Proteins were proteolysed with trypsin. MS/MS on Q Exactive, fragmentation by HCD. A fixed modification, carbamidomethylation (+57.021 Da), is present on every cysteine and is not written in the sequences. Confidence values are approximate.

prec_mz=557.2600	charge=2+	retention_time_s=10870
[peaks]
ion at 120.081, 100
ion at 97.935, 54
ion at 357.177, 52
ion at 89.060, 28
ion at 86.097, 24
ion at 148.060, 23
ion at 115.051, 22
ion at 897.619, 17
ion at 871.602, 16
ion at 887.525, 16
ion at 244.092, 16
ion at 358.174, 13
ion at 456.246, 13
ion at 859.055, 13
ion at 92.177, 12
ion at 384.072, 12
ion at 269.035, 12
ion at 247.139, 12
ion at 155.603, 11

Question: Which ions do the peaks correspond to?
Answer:
148.060 → y1 +E
115.051 → b1 +[Carbamyl]-A
244.092 → b2 +E
357.177 → b3 +L
456.246 → b4 +V
86.097 → immonium L/I
120.081 → immonium F

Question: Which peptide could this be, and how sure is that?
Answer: [Carbamyl]-AELVESFFE
Confidence in the match: probable

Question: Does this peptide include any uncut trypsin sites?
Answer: It has none.

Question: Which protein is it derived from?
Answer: Thioredoxin domain-containing protein 17 (NEMVEDRAFT_v1g165587, A7S2D0), residues 120 to 128.